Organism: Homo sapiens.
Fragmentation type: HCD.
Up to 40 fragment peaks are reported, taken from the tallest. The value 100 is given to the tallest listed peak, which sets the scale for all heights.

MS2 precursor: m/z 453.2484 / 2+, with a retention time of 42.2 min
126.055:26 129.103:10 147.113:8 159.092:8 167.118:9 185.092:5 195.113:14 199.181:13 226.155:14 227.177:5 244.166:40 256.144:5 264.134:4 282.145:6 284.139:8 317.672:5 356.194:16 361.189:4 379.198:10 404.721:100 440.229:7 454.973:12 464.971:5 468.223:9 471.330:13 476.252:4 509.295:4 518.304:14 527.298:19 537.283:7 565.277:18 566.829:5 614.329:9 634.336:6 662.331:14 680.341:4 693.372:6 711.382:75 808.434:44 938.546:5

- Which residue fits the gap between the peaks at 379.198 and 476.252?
  Difference 97.054, in line with proline (P) (residue mass 97.053).

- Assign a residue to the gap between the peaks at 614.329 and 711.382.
  A residue mass of 97.053, that of proline (P), matches the observed gap of 97.053.

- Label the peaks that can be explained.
  y7^2 = 404.721 | y6 = 711.382 | y7 = 808.434 | y2 = 244.166 | y4 = 527.298 | internal PPSPW = 565.277 | y6^2 = 356.194 | b6 = 662.331 | b2 = 195.113 | y2-18 = 226.155 | b4 = 379.198 | y1-18 = 129.103 | y5 = 614.329 | a2 = 167.118 | internal PSPW = 468.223 | internal PW = 284.139 | imm. W = 159.092 | y1 = 147.113 | y6-18 = 693.372 | internal PPS = 282.145 | a6 = 634.336 | internal PW-28 = 256.144 | internal PS = 185.092 | b4-18 = 361.189 | internal PPS-18 = 264.134 | b5 = 476.252

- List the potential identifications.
  PPPSPWPK, 0.99

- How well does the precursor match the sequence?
  The error is +1.7 ppm relative to the theoretical m/z of 453.2476.

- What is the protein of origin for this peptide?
  ADP-ribosylation factor-binding protein GGA2 (GGA2, Q9UJY4), residues 174 to 181.